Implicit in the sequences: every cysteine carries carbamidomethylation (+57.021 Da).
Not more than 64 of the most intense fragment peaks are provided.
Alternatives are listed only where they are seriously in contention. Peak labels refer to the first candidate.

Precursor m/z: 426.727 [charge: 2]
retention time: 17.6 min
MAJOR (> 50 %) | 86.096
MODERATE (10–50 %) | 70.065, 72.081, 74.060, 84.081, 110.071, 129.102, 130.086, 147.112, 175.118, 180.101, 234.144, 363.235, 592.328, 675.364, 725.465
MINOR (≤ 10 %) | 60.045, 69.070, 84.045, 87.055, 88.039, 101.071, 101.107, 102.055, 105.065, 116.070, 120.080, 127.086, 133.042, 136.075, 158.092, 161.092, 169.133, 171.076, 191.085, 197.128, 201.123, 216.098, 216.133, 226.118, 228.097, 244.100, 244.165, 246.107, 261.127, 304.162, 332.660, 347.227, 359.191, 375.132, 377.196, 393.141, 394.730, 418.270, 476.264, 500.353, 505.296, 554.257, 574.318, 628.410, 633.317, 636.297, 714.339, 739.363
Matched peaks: 60.045 Imm-S, 84.081 Imm-K-NH3, 86.096 Imm-L/I, 101.107 Imm-K, 129.102 y1-H2O+, 130.086 y1-NH3+, 147.112 y1+, 197.128 b2-CH4SO+, 201.123 y4-NH3++, 216.133 y2-H2O+, 228.097 int SSA-H2O, 234.144 y2+, 246.107 int SSA, 261.127 b2+, 347.227 y3+, 359.191 int SSAL, 393.141 int M[Oxidation]SSA, 394.730 parent-CH4SO++, 418.270 y4+, 505.296 y5+, 574.318 y6-H2O+, 592.328 y6+, 675.364 y7-CH4SO+, 739.363 y7+
Peptide call: IM[Oxidation]SSALSK
Match confidence: 99%
Modified residues: oxidation on M2 | Formula: C35H65N9O13S | Share of listed intensity explained: 53%

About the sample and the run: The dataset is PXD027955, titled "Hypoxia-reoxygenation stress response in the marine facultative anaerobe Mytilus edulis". The sample under study is from Mytilus edulis. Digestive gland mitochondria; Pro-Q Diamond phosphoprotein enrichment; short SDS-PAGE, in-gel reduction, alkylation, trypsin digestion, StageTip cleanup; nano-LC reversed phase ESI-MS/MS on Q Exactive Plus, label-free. Enzyme used for proteolysis: trypsin.